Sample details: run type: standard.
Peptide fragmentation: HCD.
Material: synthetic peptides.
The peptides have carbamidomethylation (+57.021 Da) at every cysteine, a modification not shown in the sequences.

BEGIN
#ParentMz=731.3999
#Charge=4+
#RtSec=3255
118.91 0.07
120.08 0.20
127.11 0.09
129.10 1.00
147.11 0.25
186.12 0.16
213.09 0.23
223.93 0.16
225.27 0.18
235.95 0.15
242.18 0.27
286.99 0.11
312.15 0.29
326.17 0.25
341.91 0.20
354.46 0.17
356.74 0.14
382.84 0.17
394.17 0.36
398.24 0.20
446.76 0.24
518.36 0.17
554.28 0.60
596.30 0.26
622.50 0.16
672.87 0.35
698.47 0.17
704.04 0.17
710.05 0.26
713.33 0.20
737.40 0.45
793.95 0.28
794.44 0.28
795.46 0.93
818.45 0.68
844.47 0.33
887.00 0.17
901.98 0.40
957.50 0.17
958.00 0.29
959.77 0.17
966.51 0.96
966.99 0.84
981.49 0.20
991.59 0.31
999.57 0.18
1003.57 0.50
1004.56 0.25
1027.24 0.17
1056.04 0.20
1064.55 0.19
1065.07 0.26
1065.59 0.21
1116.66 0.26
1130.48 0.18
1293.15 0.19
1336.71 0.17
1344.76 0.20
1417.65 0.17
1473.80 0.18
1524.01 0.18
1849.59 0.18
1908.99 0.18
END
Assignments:
y1-H2O+	129.10
y1+	147.11
int GK	186.12
int PD	213.09
b2+	242.18
int DPV	312.15
int PDI	326.17
y3+	394.17
b7++	398.24
b8++	446.76
int PDILD	554.28
y12++	672.87
y19+++	710.05
y13++	737.40
y14++	793.95
b7+	795.46
y7+	818.45
y15++	844.47
y16++	901.98
y17-H2O++	957.50
y17-NH3++	958.00
y17++	966.51
b9+	991.59
y9+	1003.57
y19-NH3++	1056.04
y19++	1064.55
y10+	1116.66
b12+	1336.71
y12+	1344.76
y13+	1473.80
Top candidate: LKPDILDPVEDTLEVELGKPLTISCK
Estimated probability: 0.99
Mods: only the fixed ones | Molecular formula: C130H220N30O43S | Cleavages seen: 14 of 25 | Observed mass: 2921.570 Da | Residues the ladder does not order: L1-K2, P3-D7, V15-E16, G18-K19, P20-I23, S24-C25